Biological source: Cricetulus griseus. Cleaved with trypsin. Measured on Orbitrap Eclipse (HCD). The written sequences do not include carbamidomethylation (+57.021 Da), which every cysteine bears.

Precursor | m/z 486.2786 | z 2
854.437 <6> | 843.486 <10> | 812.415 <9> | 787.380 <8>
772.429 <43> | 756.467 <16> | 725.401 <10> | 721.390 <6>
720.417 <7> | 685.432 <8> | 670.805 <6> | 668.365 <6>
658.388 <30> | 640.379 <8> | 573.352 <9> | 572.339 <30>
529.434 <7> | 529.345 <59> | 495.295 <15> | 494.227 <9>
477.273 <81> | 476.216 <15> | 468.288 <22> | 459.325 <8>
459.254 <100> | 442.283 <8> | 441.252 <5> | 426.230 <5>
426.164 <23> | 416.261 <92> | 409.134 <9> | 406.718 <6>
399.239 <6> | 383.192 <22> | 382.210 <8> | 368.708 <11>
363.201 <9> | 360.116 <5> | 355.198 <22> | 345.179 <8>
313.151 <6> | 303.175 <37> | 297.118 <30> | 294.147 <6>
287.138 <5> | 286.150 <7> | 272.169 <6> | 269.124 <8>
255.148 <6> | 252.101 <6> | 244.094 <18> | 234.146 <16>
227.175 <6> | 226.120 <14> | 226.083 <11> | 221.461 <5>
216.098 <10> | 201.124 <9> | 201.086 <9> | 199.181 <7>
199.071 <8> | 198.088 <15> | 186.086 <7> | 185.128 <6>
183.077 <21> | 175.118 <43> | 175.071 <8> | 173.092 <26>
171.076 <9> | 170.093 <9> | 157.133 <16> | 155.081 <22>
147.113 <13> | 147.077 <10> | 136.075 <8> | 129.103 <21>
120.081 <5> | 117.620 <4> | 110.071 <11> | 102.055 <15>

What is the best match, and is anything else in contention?
1) QSALLPQSK, 99%

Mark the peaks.
129.103: y1-H2O+, 147.113: y1+, 198.088: b2-H2O+, 199.071: b2-NH3+, 216.098: b2+, 234.146: y2+, 269.124: b3-H2O+, 287.138: b3+, 313.151: PQS internal, 345.179: y3-NH3+, 382.210: b4-H2O+, 383.192: b4-NH3+, 441.252: y4-H2O+, 459.254: y4+, 477.273: precursor-H2O++, 495.295: b5-H2O+, 572.339: y5+, 685.432: y6+, 720.417: b7-H2O+, 721.390: b7-NH3+, 756.467: y7+, 843.486: y8+

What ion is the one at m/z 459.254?
m/z 459.254 is labelled y4+, which refers to the last 4 residues (PQSK), charge 1+.

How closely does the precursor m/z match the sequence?
Using the theoretical m/z of 486.2796, one obtains an error of -2.2 ppm.